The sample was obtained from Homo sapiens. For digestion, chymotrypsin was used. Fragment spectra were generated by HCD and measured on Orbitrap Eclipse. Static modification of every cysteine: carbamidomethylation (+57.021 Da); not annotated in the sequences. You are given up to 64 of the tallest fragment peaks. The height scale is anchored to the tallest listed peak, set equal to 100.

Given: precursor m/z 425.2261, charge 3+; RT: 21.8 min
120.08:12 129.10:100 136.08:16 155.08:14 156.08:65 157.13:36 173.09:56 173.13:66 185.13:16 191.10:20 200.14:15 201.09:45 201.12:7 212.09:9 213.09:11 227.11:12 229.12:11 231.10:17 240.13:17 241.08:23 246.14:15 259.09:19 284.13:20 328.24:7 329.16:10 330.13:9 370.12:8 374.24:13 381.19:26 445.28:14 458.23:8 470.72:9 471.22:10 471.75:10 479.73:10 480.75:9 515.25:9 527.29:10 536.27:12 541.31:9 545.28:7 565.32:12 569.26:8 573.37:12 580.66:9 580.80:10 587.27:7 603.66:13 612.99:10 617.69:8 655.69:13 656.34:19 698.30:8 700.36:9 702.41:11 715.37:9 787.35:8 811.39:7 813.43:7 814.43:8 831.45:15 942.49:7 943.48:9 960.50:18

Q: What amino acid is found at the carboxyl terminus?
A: Leucine or isoleucine (L/I).

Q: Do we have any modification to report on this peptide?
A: None.

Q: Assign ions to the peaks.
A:
157.13	a2
960.50	y8
185.13	b2
831.45	y7
246.14	y2
445.28	y4
374.24	y3
536.27	y9-H2O++
573.37	y5
702.41	y6
229.12	y2-NH3
580.80	y10++
471.75	y8-H2O++
943.48	y8-NH3
330.13	internal AEE
480.75	y8++
814.43	y7-NH3
458.23	internal EEKA
942.49	y8-H2O
811.39	b7-H2O
328.24	internal KAK
813.43	y7-H2O
545.28	y9++

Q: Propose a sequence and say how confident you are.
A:
- LAEEEEKAKNL [secure]

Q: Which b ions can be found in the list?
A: b2.

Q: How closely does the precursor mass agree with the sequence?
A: A theoretical m/z of 425.2260 puts the error at +0.3 ppm.